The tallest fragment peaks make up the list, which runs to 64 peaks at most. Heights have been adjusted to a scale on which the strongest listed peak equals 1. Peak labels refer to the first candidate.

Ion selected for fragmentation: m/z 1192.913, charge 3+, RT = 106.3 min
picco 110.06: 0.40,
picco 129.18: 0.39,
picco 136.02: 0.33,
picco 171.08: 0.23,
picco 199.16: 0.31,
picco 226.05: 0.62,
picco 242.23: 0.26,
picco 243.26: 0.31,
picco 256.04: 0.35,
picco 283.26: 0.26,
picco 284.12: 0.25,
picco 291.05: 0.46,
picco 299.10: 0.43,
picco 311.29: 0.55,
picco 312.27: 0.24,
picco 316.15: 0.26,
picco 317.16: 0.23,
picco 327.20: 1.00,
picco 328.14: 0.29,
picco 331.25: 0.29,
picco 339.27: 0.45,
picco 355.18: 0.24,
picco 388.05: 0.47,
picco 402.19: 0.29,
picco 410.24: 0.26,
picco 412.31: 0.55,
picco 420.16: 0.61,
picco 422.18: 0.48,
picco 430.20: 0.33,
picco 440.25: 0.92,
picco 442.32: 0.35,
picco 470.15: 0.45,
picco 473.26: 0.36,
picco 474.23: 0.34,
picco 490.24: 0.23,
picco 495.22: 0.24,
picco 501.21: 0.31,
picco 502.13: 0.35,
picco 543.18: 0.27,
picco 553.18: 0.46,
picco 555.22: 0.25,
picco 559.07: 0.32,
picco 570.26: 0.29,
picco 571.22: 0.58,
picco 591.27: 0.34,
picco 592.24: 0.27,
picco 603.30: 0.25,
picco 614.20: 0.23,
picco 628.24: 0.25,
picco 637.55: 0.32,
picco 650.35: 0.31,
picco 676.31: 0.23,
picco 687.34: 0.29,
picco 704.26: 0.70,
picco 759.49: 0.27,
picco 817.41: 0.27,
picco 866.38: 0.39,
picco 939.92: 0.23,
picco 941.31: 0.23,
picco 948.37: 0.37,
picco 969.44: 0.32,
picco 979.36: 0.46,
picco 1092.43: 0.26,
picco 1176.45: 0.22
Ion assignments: imm H at 110.06 | imm Y at 136.02 | a2 at 171.08 | b2 at 199.16 | b3 at 256.04 | y3 at 291.05 | b4 at 327.20 | y4-H2O at 402.19 | y4 at 420.16 | b5-H2O at 422.18 | b5 at 440.25 | y9^2 at 490.24 | b6 at 571.22 | y6 at 650.35 | y8 at 866.38 | b11 at 969.44 | y9 at 979.36 | y10 at 1092.43 | y11-NH3 at 1176.45
Interpretation: TPGAIMLGGGNPAHIPAM(+15.99)QDYFQTLLTDMVESGK, 0.90
Modified residues: oxidation on M18
Chemical formula: C156H246N40O50S3
Order not fixed by the main ion series: T1-P2, L7-N11, P12-T24, T27-D28, M29-V30, S32-K34

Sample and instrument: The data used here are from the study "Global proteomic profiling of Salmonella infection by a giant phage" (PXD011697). Taxon: Salmonella phage SPN3US. The sample: material: cells; medium: M9CA medium with glucose. Protease for the digest: trypsin. MS instrument: Orbitrap Fusion Lumos. Expect fragment mass errors of up to 0.5 m/z.